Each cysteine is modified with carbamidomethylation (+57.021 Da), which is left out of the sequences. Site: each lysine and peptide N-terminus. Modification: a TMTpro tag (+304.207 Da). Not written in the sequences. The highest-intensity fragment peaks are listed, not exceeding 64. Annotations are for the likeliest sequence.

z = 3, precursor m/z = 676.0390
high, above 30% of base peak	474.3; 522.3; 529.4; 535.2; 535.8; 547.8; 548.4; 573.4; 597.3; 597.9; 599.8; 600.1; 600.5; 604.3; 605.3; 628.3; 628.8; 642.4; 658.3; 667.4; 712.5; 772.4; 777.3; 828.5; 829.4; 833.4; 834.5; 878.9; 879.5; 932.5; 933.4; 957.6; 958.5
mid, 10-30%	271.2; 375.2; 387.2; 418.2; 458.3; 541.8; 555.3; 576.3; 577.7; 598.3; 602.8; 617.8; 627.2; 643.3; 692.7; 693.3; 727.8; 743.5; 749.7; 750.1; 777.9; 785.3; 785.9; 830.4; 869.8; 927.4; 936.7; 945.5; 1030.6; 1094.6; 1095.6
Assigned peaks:
ion	m/z
y4	458.3
y5	529.4
y6	642.4
y7	828.5
y8	957.6
y9	1094.6
y9^2	547.8
y10^2	597.3
b3	576.3
b6	833.4
b7	932.5
b8^2	535.8
b9^2	599.8
b10^2	693.3
b11^2	749.7
b12^2	785.3
a3	548.4
y6 M+1	643.3
y7 M+1	829.4
b6 M+1	834.5
y8 M+1	958.5
y9 M+1	1095.6
Ranked matches:
1. AEAAADVHEWLALLGR 99%
PTMs: only the fixed ones; Molecular formula: C85[13C]7H145N23[15N]2O26; Monoisotopic mass: 2025.0968 Da; Error: -0.8 ppm; Intensity explained: 39%; Backbone bonds with an ion: 8 of 15; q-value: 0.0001; Organism: Streptomyces formicae; Residues whose order the peaks leave open: A1-A3, A4-D6, L13-R16

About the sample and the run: The sample analysed here came from Streptomyces formicae. The sample: material: whole-cell biomass; medium: SFM agar; time: 5 days growth. Protease used: trypsin. Acquisition: CID on Orbitrap Eclipse. MS2 resolution: low (0.5 m/z tolerance).